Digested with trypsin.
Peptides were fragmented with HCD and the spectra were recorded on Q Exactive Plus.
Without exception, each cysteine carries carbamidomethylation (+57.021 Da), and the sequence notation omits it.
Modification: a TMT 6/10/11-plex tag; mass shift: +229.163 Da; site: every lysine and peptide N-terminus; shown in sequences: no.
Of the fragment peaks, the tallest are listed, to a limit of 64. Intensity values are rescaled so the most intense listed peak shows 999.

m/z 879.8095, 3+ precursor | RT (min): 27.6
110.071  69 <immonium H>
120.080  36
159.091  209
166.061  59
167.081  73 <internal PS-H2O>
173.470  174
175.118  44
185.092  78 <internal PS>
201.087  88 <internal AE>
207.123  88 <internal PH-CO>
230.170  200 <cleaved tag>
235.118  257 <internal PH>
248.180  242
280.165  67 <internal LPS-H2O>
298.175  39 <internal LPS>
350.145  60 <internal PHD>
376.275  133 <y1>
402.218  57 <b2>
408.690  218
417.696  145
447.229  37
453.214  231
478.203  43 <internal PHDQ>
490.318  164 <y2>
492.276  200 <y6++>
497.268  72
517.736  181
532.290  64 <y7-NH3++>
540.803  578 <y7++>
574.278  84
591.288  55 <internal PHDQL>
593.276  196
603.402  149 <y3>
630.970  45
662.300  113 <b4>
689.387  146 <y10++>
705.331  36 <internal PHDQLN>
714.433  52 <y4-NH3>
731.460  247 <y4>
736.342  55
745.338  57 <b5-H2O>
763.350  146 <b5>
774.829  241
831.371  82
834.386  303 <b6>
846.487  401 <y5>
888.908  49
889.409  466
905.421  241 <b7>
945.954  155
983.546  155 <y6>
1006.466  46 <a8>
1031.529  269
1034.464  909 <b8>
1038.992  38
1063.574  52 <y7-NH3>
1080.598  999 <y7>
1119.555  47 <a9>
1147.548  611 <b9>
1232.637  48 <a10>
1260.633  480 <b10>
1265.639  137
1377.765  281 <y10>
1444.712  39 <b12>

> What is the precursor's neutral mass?
The expression (m/z − 1.00728) × 3 evaluates to 2636.407 Da.

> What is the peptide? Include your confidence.
1. GDMETAAELLPSIPHDQLNK (confidence 0.90)